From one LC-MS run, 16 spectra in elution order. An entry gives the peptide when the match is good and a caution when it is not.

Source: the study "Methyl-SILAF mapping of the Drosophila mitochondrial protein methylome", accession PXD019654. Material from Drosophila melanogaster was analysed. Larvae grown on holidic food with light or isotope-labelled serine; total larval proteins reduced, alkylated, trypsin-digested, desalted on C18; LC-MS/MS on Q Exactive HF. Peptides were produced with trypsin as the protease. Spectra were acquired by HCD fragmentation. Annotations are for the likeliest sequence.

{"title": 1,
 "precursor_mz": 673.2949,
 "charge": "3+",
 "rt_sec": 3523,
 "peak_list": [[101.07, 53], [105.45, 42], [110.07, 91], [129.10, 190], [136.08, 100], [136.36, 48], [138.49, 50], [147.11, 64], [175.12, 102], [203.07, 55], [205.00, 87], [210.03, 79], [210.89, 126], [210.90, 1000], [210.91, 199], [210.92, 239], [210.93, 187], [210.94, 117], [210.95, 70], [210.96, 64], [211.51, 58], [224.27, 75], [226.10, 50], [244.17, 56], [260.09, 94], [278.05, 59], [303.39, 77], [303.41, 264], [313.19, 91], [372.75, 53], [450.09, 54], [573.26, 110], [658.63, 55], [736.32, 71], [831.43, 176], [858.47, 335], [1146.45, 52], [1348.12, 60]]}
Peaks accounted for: y1 +R = 175.12; y4 +HC[Carbamidomethyl]T = 573.26; y5 +Y = 736.32; b2 +SD = 203.07; b3 +G = 260.09; H immonium = 110.07; Y immonium = 136.08
Match: SDGAFKTPENM[Oxidation]SYHC[Carbamidomethyl]TR selected as M+1
Confidence: good

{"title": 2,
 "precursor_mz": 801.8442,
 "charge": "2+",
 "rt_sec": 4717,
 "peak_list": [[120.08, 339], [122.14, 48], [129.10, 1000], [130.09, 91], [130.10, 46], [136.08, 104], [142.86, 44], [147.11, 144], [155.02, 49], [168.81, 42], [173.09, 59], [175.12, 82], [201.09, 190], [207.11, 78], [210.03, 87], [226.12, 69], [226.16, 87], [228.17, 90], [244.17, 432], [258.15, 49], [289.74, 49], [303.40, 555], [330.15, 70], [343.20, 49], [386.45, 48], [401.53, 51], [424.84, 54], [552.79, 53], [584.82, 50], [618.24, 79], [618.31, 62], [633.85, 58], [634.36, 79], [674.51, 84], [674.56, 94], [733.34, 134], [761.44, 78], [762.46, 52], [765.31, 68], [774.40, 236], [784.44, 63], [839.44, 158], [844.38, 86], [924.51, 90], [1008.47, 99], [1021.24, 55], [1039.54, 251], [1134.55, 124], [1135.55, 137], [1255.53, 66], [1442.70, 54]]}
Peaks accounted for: y1 +K = 147.11; y2 +P = 244.17; y6 = 618.31; y7 +N[Deamidated] = 733.34; y9 +FQ = 1008.47; y11 +SC[Carbamidomethyl] = 1255.53; b2 +EA = 201.09; y1-H2O = 129.10; y1-NH3 = 130.09; y2-H2O = 226.16; y8-NH3 = 844.38; b3-H2O = 330.15; a2 = 173.09; F immonium = 120.08
Match: EAFSC[Carbamidomethyl]FQN[Deamidated]STADPK
Confidence: firm

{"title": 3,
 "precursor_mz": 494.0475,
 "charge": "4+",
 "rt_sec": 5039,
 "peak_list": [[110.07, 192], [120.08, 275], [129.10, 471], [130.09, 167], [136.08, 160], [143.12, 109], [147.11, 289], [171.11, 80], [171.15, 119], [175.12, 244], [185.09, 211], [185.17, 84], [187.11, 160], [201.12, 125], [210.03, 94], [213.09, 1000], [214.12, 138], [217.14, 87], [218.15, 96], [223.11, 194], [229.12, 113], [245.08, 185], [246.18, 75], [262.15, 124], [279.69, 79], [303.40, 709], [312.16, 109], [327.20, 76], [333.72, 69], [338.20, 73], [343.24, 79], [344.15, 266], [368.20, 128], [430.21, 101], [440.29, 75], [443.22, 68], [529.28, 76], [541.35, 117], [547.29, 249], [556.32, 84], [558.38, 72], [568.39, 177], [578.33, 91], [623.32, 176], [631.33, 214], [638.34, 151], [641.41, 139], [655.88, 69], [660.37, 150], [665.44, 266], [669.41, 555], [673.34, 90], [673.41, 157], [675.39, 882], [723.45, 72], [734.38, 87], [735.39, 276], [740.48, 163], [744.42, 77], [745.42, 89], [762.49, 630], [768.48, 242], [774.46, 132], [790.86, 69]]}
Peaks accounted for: y1 +K = 147.11; y2 +V = 246.18; y3 +P = 343.24; y5 +PK = 568.39; y6 +P = 665.44; y7 +P = 762.49; b5 = 541.35; b6 +Q = 669.41; b7 +V = 768.48; y1-H2O = 129.10; y1-NH3 = 130.09; a6 = 641.41; a7 = 740.48; int(DVP) = 312.16; int(QVV) = 327.20; int(VED) = 344.15; int(VVED) = 443.22
Match: IRITGQVVEDVPPPKPVK selected as M+1
Confidence: firm

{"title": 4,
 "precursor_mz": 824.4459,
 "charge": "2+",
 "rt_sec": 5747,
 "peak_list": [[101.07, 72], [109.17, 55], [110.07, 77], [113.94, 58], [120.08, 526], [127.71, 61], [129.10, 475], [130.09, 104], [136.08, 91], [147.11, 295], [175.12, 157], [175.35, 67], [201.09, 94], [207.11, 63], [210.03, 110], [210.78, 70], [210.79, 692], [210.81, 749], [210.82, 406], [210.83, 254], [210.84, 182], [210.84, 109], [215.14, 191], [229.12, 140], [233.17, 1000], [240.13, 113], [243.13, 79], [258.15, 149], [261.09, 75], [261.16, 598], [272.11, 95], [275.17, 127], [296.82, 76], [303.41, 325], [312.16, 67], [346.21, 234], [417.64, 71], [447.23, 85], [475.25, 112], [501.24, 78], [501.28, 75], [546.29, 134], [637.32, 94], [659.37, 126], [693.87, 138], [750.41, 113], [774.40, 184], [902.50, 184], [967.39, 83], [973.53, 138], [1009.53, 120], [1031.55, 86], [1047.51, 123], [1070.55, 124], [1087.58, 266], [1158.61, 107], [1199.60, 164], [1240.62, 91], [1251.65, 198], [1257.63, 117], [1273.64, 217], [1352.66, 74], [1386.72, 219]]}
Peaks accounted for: y1 +K = 147.11; y2 +Q = 275.17; y3 +A = 346.21; y4 +E = 475.25; y5 +A = 546.29; y6 +L = 659.37; y7 +D = 774.40; y8 +K = 902.50; y9 +A = 973.53; y10 +N = 1087.58; y11 +A = 1158.61; y12 +D = 1273.64; y12++ = 637.32; y13 +L = 1386.72; y13++ = 693.87; y14++ +I = 750.41; b2 +FI = 261.16; y1-H2O = 129.10; y1-NH3 = 130.09; y2-NH3 = 258.15; y10-NH3 = 1070.55; a2 = 233.17; int(AE) = 201.09; int(LD) = 229.12; Q immonium = 101.07; F immonium = 120.08
Match: FILDANAKDLAEAQK selected as M+1
Confidence: firm

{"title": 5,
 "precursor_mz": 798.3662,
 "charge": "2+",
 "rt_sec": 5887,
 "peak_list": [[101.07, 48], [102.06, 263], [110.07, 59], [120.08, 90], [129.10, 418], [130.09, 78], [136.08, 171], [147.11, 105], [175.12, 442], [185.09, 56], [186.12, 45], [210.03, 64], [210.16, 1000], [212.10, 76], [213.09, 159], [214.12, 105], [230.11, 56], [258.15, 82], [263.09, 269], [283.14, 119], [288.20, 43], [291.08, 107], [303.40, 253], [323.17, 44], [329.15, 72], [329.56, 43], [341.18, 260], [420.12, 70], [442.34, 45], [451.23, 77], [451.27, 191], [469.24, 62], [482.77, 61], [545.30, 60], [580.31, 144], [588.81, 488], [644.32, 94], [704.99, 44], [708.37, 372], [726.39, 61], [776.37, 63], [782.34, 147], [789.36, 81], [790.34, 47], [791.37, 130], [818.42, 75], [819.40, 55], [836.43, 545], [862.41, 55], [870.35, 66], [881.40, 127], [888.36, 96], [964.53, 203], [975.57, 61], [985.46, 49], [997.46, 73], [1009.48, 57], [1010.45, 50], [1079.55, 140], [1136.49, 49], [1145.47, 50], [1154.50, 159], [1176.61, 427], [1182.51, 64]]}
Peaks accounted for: y1 +R = 175.12; y2 +L = 288.20; y3 +Y = 451.27; y4 +E = 580.31; y5 +Q = 708.37; y6 +Q = 836.43; y7 +K = 964.53; y7++ = 482.77; y8 +D = 1079.55; y9 +P = 1176.61; y9++ = 588.81; b2 +C[Pyro-carbamidomethyl]F = 291.08; b3 +E = 420.12; b7 = 888.36; b9 +QE = 1145.47; y6-H2O = 818.42; y6-NH3 = 819.40; y10-H2O++ = 644.32; b7-H2O = 870.35; a2 = 263.09; precursor-H2O++ = 789.36; int(PD-CO) = 185.09; int(PD) = 213.09; int(PDK) = 341.18; int(PDKQ) = 469.24; Q immonium = 101.07; E immonium = 102.06; F immonium = 120.08; Y immonium = 136.08
Match: C[Pyro-carbamidomethyl]FEPDKQQEYLR
Confidence: fair

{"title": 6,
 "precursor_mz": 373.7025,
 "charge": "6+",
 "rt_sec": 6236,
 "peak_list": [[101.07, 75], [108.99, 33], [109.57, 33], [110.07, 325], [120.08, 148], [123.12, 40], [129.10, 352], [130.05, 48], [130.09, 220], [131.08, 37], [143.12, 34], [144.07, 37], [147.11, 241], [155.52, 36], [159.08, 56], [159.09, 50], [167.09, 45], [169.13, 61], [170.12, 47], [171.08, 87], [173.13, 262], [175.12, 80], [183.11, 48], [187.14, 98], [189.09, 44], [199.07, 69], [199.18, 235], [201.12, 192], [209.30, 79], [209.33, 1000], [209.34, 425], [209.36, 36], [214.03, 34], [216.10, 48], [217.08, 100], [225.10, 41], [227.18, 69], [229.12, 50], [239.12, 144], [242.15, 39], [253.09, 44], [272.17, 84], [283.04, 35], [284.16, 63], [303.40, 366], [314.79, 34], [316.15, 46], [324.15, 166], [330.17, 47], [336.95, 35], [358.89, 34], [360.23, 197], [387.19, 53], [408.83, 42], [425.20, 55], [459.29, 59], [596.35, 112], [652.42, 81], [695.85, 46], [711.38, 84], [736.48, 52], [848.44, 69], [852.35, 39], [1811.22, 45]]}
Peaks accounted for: y1 +K = 147.11; y4 +GGV = 360.23; y5 +V = 459.29; y6 +H = 596.35; y7 +D = 711.38; y8 +H = 848.44; b2 +AS = 159.08; b4 +ID = 387.19; y1-H2O = 129.10; y1-NH3 = 130.09; a2 = 131.08; int(SID) = 316.15; int(IDT) = 330.17; int(THW) = 425.20; H immonium = 110.07; W immonium = 159.09
Match: ASIDTILLTHWHHDHVGGVK selected as M+1
Confidence: good

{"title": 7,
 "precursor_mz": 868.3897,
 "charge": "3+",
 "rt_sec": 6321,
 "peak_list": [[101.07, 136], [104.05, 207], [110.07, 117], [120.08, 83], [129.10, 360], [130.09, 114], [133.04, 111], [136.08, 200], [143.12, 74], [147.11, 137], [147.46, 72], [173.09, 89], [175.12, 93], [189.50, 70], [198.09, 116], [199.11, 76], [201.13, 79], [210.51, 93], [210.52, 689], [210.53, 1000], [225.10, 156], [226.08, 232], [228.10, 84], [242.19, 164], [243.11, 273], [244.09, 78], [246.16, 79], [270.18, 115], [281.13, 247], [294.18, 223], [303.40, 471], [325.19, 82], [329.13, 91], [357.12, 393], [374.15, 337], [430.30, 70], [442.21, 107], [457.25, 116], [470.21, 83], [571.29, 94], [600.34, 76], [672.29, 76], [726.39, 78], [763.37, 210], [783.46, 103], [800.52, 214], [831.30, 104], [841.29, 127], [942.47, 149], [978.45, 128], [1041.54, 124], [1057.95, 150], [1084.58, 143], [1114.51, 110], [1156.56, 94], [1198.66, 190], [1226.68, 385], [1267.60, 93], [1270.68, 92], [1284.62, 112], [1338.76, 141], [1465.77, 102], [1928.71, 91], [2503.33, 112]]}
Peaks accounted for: y1 +K = 147.11; y2 +F = 294.18; y3 +Y = 457.25; y4 +N = 571.29; y8 = 942.47; y9 +V = 1041.54; y10 +D = 1156.56; y11 +Q = 1284.62; b2 +QN = 243.11; b3 +M = 374.15; y1-H2O = 129.10; y1-NH3 = 130.09; y11-NH3 = 1267.60; b2-H2O = 225.10; b2-NH3 = 226.08; b3-NH3 = 357.12; b4-NH3 = 470.21; a1 = 101.07; M immonium = 104.05; H immonium = 110.07; F immonium = 120.08; C(cam) immonium = 133.04; Y immonium = 136.08
Match: QNMIC[Carbamidomethyl]SDC[Carbamidomethyl]GHLQDVNSGINYFK selected as M+3
Confidence: good

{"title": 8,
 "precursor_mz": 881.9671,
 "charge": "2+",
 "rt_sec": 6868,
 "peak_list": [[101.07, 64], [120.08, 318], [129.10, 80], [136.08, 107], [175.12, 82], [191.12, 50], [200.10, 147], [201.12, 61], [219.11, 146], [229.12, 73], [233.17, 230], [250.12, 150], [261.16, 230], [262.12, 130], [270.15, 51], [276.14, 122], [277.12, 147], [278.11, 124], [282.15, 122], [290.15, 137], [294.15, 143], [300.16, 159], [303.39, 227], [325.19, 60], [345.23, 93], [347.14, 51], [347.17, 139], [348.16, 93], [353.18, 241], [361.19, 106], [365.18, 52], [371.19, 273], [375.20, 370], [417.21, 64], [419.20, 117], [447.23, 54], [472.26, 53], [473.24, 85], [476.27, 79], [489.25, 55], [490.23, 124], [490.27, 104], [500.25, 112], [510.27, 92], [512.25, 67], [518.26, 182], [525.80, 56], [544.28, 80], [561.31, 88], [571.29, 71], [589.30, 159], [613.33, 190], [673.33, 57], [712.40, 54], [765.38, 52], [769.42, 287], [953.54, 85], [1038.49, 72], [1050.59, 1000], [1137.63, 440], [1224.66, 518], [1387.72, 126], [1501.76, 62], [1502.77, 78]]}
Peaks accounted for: y1 +R = 175.12; y3 +GL = 345.23; y4 +M = 476.27; y5 +H = 613.33; y6 +V = 712.40; y7 +G = 769.42; y9 +AL = 953.54; y10 +P = 1050.59; y10++ = 525.80; y11 +S = 1137.63; y12 +S = 1224.66; y13 +Y = 1387.72; y14 +N = 1501.76; b2 +LF = 261.16; b3 +N = 375.20; a2 = 233.17; int(NY-CO) = 250.12; int(FN) = 262.12; int(NY) = 278.11; F immonium = 120.08; Y immonium = 136.08; y14 isotope = 1502.77
Match: LFNYSSPALGVHMGLR selected as M+1
Confidence: firm

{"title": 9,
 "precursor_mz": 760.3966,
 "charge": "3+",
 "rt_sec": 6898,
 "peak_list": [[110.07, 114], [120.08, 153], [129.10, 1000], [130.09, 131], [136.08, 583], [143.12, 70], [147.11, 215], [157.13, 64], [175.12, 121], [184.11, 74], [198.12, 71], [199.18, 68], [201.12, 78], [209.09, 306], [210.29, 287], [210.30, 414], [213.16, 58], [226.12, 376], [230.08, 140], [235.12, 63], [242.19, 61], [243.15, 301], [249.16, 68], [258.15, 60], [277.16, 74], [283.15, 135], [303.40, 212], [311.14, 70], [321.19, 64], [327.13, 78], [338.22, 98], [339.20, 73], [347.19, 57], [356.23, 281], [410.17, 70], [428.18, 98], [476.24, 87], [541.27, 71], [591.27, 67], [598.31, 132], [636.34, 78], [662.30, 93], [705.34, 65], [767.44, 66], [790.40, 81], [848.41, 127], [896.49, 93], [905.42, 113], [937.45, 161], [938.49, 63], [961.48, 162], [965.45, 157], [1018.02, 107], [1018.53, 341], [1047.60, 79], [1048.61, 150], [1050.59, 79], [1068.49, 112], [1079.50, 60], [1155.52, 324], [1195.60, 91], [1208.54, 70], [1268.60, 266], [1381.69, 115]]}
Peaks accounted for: y1 +K = 147.11; y3 +AE = 347.19; y4 +E = 476.24; y5 +D = 591.27; y6 +A = 662.30; y7 +K = 790.40; y8 +D = 905.42; y9 +Y = 1068.49; y10 +S = 1155.52; y11 +L = 1268.60; y12 +L = 1381.69; y16++ = 961.48; y17++ +I = 1018.02; b2 +NK = 243.15; b3 +I = 356.23; b7 = 896.49; y1-H2O = 129.10; y1-NH3 = 130.09; y2-H2O = 258.15; b2-NH3 = 226.12; b3-H2O = 338.22; b3-NH3 = 339.20; int(YYT-H2O) = 410.17; int(YYT) = 428.18; int(IYYT) = 541.27; Y immonium = 136.08; y17++ isotope = 1018.53
Match: NKIYYTLLLSYDKADEAEK selected as M+2
Confidence: firm

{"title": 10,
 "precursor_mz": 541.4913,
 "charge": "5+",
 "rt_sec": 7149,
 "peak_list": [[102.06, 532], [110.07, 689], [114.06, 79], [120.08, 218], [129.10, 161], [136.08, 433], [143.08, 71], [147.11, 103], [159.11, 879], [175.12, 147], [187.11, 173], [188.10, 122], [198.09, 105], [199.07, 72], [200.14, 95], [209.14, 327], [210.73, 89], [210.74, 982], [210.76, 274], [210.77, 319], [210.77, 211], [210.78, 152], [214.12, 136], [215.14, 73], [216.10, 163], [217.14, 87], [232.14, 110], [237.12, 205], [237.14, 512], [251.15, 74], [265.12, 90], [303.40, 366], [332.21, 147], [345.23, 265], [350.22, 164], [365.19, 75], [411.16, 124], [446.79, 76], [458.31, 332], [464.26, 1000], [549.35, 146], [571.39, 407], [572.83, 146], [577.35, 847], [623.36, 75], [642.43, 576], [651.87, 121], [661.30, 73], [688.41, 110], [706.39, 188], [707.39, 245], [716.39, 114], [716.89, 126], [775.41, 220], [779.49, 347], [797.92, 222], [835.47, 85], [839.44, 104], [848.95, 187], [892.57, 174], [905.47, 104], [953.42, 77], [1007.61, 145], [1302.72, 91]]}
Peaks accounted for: y1 +R = 175.12; y2 +G = 232.14; y3 +L = 345.23; y4 +I = 458.31; y5 +L = 571.39; y6 +A = 642.43; y7 +H = 779.49; y8 +I = 892.57; y8++ = 446.79; y9 +D = 1007.61; y10++ +H = 572.83; y11++ +T = 623.36; y12++ +G = 651.87; y13++ +E = 716.39; y14++ +Y = 797.92; y16++ +NT = 905.47; b2 +HV = 237.14; b3 +I = 350.22; b4 +N = 464.26; b5 +L = 577.35; b6 +E = 706.39; y13-H2O++ = 707.39; y15-H2O++ = 839.44; b3-H2O = 332.21; b7-H2O = 775.41; a2 = 209.14; a5 = 549.35; int(SV-CO) = 159.11; int(SV) = 187.11; int(NT-CO) = 188.10; int(NT-H2O) = 198.09; int(VN) = 214.12; int(NT) = 216.10; int(TY-CO) = 237.12; int(IH) = 251.15; int(TY) = 265.12; int(GTHD) = 411.16; E immonium = 102.06; H immonium = 110.07; Y immonium = 136.08; y13++ isotope = 716.89
Match: HVINLESVNTYEGTHDIHALILGR selected as M+2
Confidence: firm

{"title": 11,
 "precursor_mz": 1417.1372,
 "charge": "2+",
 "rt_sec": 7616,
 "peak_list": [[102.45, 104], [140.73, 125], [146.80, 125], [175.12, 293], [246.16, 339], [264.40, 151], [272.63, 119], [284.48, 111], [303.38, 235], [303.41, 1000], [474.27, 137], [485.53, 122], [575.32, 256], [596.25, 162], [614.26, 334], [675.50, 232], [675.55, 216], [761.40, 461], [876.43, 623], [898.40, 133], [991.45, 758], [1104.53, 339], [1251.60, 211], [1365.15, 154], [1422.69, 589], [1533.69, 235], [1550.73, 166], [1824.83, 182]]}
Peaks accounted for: y1 +R = 175.12; y2 +A = 246.16; y4 +EV = 474.27; y5 +T = 575.32; y6 +W = 761.40; y7 +D = 876.43; y8 +N[Deamidated] = 991.45; y9 +L = 1104.53; y10 +F = 1251.60; y13 +QGN = 1550.73; y13-NH3 = 1533.69; b6-H2O = 614.26; b16-H2O = 1824.83
Match: EMVGNTYSQC[Carbamidomethyl]IQGNFLN[Deamidated]DWTEVAR
Confidence: good

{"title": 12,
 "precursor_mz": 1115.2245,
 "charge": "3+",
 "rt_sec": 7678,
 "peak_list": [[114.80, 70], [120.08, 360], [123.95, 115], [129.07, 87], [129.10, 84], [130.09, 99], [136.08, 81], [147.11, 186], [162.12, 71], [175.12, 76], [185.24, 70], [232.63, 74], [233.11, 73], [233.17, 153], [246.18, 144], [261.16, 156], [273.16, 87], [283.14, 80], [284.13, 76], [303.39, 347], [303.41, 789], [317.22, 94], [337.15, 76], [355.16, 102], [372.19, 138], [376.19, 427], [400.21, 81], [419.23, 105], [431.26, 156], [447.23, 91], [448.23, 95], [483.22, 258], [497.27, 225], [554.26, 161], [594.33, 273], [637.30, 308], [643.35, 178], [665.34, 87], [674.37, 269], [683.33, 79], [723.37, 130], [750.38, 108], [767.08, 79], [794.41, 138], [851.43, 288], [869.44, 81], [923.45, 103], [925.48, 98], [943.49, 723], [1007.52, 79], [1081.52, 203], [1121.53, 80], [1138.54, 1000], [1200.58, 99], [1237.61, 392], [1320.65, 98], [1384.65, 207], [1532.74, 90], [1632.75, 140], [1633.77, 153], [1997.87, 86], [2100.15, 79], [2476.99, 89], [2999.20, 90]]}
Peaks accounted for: y1 +K = 147.11; y2 +V = 246.18; y3 +A = 317.22; y4 +N = 431.26; y5 +Y = 594.33; y6 +E = 723.37; y7 +A = 794.41; y8 +E = 923.45; y10 +GT = 1081.52; y11 +G = 1138.54; y12 +V = 1237.61; y13 +M[Oxidation] = 1384.65; y15 +TF = 1632.75; y23++ = 1200.58; b2 +FI = 261.16; b3 +D = 376.19; b4 +A = 447.23; b6 +PV = 643.35; b10 = 943.49; y1-H2O = 129.10; y1-NH3 = 130.09; y11-NH3 = 1121.53; y13-CH4SO = 1320.65; y31-H2O++ = 1532.74; b10-H2O = 925.48; a2 = 233.17; a4 = 419.23; int(GA) = 129.07; int(DAP) = 284.13; int(PGAE) = 355.16; int(PGAEQ) = 483.22; int(PVSGGV) = 497.27; int(PGAEQA) = 554.26; F immonium = 120.08; Y immonium = 136.08
Match: FIDAPVSGGVPGAEQATLTFM[Oxidation]VGGTEAEYNAVK selected as M+1
Confidence: firm

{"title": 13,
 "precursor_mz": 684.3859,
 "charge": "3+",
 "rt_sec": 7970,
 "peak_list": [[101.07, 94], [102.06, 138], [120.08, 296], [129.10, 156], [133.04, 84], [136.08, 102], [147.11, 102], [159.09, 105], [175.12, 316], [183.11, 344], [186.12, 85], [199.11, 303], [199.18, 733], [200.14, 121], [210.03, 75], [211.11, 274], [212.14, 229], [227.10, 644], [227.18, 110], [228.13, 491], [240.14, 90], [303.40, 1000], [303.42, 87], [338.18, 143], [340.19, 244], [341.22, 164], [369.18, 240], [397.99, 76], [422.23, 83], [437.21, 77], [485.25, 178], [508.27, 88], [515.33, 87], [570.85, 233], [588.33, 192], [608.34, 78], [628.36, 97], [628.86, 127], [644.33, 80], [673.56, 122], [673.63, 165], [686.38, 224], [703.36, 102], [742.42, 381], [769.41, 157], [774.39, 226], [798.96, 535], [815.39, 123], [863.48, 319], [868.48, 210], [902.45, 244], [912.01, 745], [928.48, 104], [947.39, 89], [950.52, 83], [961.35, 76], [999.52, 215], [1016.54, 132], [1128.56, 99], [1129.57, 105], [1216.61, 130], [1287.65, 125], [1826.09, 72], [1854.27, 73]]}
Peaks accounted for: y1 +R = 175.12; y4 +IVQ = 515.33; y9++ = 570.85; y10++ +D = 628.36; y12++ +LD = 742.42; y13++ +L = 798.96; y14++ +E = 863.48; y15++ +P = 912.01; y15+++ = 608.34; b2 +LN = 228.13; b2-NH3 = 211.11; b4-NH3 = 437.21; a2 = 200.14; int(PEL) = 340.19; int(IVQ) = 341.22; Q immonium = 101.07; E immonium = 102.06; y10++ isotope = 628.86
Match: LNPELLDDLNRLEIVQR selected as M+1
Confidence: firm

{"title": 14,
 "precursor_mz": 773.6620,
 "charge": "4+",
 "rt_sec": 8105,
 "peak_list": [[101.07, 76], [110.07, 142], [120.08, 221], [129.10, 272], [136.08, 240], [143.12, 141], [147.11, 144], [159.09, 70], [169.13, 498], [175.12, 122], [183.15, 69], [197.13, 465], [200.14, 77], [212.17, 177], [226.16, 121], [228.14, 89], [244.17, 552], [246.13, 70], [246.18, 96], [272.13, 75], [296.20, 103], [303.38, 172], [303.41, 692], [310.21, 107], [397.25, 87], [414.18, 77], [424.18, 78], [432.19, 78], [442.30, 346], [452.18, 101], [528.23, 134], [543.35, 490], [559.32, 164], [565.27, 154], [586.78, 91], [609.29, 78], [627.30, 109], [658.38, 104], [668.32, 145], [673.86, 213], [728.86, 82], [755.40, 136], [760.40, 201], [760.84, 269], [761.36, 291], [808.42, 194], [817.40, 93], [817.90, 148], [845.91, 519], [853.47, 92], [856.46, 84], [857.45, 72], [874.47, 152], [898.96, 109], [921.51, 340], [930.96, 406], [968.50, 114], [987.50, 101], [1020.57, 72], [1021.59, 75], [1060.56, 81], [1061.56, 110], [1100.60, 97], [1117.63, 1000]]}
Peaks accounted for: y1 +K = 147.11; y2 +P = 244.17; y7 = 808.42; y8 +L = 921.51; y9 +V = 1020.57; y10 +P = 1117.63; y10++ = 559.32; b7 = 853.47; b8 +D = 968.50; b10++ +GM[Oxidation] = 586.78; b11++ +Y = 668.32; b14++ +ANL = 817.40; b15++ +G = 845.91; b17++ +IG = 930.96; b18++ +I = 987.50; y1-H2O = 129.10; y2-H2O = 226.16; y10-NH3 = 1100.60; int(PV-CO) = 169.13; int(PV) = 197.13; int(NL-CO) = 200.14; int(NL) = 228.14; int(IPV) = 310.21; int(PVLS) = 397.25; int(EFH) = 414.18; int(SSNY) = 452.18; H immonium = 110.07; F immonium = 120.08; Y immonium = 136.08; b14++ isotope = 817.90
Match: RVALEFHDGM[Oxidation]YANLGIGIPVLSSNYIPK selected as M+1
Confidence: firm

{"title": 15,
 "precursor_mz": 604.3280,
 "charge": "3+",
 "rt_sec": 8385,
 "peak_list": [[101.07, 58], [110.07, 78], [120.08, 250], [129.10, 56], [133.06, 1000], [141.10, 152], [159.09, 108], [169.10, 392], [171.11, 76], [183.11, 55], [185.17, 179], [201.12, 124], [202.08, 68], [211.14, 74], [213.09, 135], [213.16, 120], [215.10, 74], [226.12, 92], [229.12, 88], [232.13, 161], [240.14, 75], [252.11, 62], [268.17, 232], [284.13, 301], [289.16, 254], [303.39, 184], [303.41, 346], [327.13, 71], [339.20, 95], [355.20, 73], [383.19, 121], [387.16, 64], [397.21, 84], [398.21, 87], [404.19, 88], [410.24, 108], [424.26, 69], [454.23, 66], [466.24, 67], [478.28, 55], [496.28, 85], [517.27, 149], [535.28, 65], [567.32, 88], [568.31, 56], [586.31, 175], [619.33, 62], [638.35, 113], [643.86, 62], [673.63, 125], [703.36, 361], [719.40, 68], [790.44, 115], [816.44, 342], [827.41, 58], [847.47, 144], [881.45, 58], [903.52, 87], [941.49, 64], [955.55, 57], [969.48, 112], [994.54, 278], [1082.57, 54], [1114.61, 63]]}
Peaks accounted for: y2 +NR = 289.16; y3 +D = 404.19; y4 +L = 517.27; y5 +W = 703.36; y6 +I = 816.44; y9 +NAI = 1114.61; b2 +NS = 202.08; b4 +GQ = 387.16; b9 = 881.45; b10 +I = 994.54; int(QPL) = 339.20; int(PLVN) = 424.26; Q immonium = 101.07; W immonium = 159.09
Match: NSGQPLVNAIIWLDNR selected as M+1
Confidence: firm

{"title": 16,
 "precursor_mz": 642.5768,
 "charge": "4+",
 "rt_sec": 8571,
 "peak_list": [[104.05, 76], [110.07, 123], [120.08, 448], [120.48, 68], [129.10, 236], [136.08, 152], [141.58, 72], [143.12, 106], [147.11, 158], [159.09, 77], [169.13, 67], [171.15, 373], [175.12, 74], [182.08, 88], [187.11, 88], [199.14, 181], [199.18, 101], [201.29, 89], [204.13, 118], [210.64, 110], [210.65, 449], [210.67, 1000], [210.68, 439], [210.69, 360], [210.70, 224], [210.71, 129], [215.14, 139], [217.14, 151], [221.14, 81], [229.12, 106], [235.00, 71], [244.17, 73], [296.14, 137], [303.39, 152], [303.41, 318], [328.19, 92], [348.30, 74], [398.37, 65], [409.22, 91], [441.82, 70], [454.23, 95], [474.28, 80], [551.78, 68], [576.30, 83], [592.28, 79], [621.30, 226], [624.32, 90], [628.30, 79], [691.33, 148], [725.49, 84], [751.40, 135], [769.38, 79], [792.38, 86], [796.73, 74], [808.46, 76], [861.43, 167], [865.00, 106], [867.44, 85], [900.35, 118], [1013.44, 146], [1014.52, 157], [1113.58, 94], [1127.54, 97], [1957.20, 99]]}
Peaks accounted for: y1 +K = 147.11; y2 +G = 204.13; y5 +FC[Carbamidomethyl]I = 624.32; y7 +KD = 867.44; y8 +F = 1014.52; y9 +V = 1113.58; b2 +IT = 215.14; b4 +GH = 409.22; b9 = 1013.44; y1-H2O = 129.10; y2-NH3 = 187.11; a3 = 244.17; H immonium = 110.07; F immonium = 120.08
Match: ITGHISC[Carbamidomethyl]EDILDVVFKDFC[Carbamidomethyl]IGK selected as M+1
Confidence: good